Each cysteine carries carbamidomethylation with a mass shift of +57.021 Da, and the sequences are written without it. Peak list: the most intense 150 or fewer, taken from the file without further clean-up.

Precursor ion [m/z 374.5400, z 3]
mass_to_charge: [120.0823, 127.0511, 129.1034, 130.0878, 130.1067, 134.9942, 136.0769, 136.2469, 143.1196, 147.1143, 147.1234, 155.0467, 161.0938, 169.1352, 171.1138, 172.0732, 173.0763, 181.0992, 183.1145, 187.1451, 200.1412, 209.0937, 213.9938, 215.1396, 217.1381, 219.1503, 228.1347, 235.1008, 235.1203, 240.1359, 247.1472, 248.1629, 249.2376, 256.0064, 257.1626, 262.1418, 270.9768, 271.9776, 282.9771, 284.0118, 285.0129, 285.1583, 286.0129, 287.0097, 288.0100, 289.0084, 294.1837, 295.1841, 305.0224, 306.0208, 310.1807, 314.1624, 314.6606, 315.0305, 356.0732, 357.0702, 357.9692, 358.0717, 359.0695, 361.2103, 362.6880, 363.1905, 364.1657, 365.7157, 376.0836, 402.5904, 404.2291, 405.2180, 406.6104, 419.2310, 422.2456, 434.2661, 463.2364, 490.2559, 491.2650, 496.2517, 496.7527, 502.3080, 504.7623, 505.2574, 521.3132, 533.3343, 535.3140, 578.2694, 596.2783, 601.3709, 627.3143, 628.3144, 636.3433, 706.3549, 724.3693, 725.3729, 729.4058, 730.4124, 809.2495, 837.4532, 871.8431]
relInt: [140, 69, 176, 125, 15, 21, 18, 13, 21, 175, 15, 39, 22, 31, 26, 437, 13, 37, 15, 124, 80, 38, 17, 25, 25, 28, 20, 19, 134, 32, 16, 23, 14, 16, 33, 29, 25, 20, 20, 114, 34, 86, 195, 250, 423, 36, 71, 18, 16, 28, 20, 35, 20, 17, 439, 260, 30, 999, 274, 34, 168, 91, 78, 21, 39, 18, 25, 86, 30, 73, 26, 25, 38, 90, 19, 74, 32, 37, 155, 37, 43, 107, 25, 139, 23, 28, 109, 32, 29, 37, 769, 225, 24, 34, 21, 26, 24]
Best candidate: IGNLPHEVDK
Assignment confidence: 99%
Close rivals: n/a
Modifications: none | Molecular formula: C49H80N14O16 | Calculated monoisotopic mass: 1120.5877 Da | Precursor mass error: +9.3 ppm | Share of listed intensity explained: 33% | Backbone bonds with an ion: 9 of 9 | Taxon: Homo sapiens
Fragment matches:
- y1, 147.11
- y2, 262.14
- y3, 361.21
- y4, 490.26
- y5, 627.31
- y5^2+, 314.16
- y6, 724.37
- y6^2+, 362.69
- y7, 837.45
- y7^2+, 419.23
- y9^2+, 504.76
- b2, 171.11
- b3, 285.16
- y1-H2O, 129.10
- y1-NH3, 130.09
- y6-H2O, 706.35
- y9-NH3^2+, 496.25
- a2, 143.12
- a3, 257.16
- int PHE, 364.17
- int PHEV, 463.24
- y1-H2O M+1, 130.11
- y5^2+ M+1, 314.66
- y6^2+ M+1, 363.19
- y9-NH3^2+ M+1, 496.75
- y5 M+1, 628.31
- y6 M+1, 725.37

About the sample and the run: The biological source of the sample is Homo sapiens. MS2 fragmentation method: HCD.